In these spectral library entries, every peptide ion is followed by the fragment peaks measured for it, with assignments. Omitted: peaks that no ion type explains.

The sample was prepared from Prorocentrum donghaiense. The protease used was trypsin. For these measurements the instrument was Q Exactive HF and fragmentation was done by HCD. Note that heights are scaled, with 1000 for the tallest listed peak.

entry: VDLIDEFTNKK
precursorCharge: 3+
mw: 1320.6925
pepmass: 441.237
mass: [102.0552,120.0807,129.1021,130.0858,147.1125,187.1073,215.1022,257.1967,275.2069,328.1847,342.2011,344.1913,358.1611,372.2225,389.2495,392.1427,490.2980,493.1900,619.3538,637.3664,748.3953,749.3862,766.4055,863.4235,864.4118,881.4337,994.5198]
intensity: [130,729,650,121,217,536,399,42,209,116,103,78,96,89,221,76,335,40,32,326,108,43,318,89,122,1000,286]
ion: ["imm E","imm F","y1-H2O","y1-NH3","y1","a2","b2","y2-H2O","y2","b3","internal DLI","internal TNK","internal IDE","y3-NH3","y3","internal DEF","y4","internal DEFT","y5-H2O","y5","y6-H2O","y6-NH3","y6","y7-H2O","y7-NH3","y7","y8"]
Confidence: confident

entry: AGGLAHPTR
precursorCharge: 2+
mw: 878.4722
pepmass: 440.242
mass: [101.0709,110.0713,129.0655,143.1178,171.1122,175.1189,181.1095,186.0866,209.1025,228.1344,235.1171,271.1756,299.1707,356.1924,373.2181,479.2687,507.2673,510.2794,581.3148,751.4177]
intensity: [75,758,189,153,65,419,54,375,229,51,58,328,157,62,1000,64,154,550,541,80]
ion: ["a2","imm H","b2","internal GL-CO","internal GL","y1","internal AH-CO","b3","internal AH","internal GGL","internal HP","a4","b4","y3-NH3","y3","a6","b6","y4","y5","y7"]
Confidence: confident

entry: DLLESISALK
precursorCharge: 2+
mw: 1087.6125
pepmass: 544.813
mass: [102.0551,129.1018,130.0859,141.0644,147.1119,159.0755,199.1806,201.1229,215.1386,227.1752,229.1177,243.1324,254.1480,260.1954,272.1593,312.1537,330.1633,331.2320,342.2014,359.1892,418.2641,531.3459,618.3824,729.4086,747.4242,860.5037]
intensity: [54,83,70,16,115,21,27,1000,206,17,421,89,20,54,16,23,18,19,20,25,102,18,171,33,221,196]
ion: ["imm E","y1-H2O","y1-NH3","internal SA-H2O","y1","internal SA","internal LL-CO","a2","internal LE-CO","internal LL","b2","internal LE","internal ISA-H2O","y2","internal ISA","internal LES-H2O","internal LES","y3","b3","internal SISA","y4","y5","y6","y7-H2O","y7","y8"]
Confidence: confident

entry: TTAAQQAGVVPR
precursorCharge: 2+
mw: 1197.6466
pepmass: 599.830
mass: [101.0713,175.1203,185.0916,203.1021,255.1443,256.1282,272.1710,274.1402,371.2395,527.3309,709.3918,726.4279,854.4826,909.4725,925.5250,996.5625]
intensity: [423,922,1000,356,261,844,820,326,418,641,195,801,674,199,478,510]
ion: ["imm Q","y1","b2-H2O","b2","y2-NH3","b3-H2O","y2","b3","y3","y5","y7-NH3","y7","y8","b10-H2O","y9","y10"]
Confidence: confident

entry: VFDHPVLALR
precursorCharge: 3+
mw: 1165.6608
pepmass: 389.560
mass: [110.0715,112.0872,120.0809,157.1331,158.0930,169.1335,175.1188,185.1279,197.1284,219.1486,225.0981,235.1171,253.0928,271.1754,288.2015,310.2127,342.2117,359.2377,381.2469,400.1608,440.2368,472.3224,571.3902,651.4179,668.4448]
intensity: [1000,40,643,50,65,126,432,41,99,101,93,54,276,52,71,44,33,86,34,152,58,151,82,46,832]
ion: ["imm H","imm R-NH3","imm F","internal LA-CO","y1-NH3","internal PV-CO","y1","internal LA","internal PV","a2","internal DH-CO","internal HP","internal DH","y2-NH3","y2","internal PVL","y3-NH3","y3","internal PVLA","internal FDH","b8++","y4","y5","y6-NH3","y6"]
Confidence: confident